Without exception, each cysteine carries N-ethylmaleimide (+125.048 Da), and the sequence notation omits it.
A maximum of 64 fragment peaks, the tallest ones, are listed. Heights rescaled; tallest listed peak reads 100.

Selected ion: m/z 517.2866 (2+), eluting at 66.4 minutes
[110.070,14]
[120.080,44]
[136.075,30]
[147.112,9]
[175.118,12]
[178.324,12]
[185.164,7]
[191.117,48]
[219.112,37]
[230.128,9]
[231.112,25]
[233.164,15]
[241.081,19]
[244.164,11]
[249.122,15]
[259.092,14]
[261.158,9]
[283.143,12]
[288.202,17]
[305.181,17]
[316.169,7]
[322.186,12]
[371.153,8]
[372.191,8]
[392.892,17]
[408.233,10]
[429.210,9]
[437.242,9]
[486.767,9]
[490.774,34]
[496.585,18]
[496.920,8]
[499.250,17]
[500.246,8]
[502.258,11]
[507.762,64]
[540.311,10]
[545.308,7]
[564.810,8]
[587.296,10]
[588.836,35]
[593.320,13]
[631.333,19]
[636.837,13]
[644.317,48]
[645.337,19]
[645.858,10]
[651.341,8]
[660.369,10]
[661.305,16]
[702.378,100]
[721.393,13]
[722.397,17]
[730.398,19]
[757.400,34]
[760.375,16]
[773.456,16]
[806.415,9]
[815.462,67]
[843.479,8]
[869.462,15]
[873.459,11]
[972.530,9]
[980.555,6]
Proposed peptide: AFIGEIDLR (strong)
Calculated monoisotopic mass: 1032.5604 Da
Precursor error: -1.7 ppm
Explained intensity: 30%
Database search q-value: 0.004
Specificity: one end was not made by the enzyme
Stretches of unproven order: A1-F2, G4-I6
Fragment assignments: y6 (702.378) | y7 (815.462) | a2 (191.117) | imm. F (120.080) | b2 (219.112) | b6 (631.333) | y2 (288.202) | y1 (175.118) | y7^2 (408.233) | b5-18 (500.246)

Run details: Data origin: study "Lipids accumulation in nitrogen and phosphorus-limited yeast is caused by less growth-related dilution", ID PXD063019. The study covers Yarrowia lipolytica and Rhodotorula toruloides. Sample details: strain: IFO0880; material: cells; method: label-free data-dependent acquisition, Orbitrap Fusion Lumos. The digest was prepared with trypsin. Fragmented by HCD.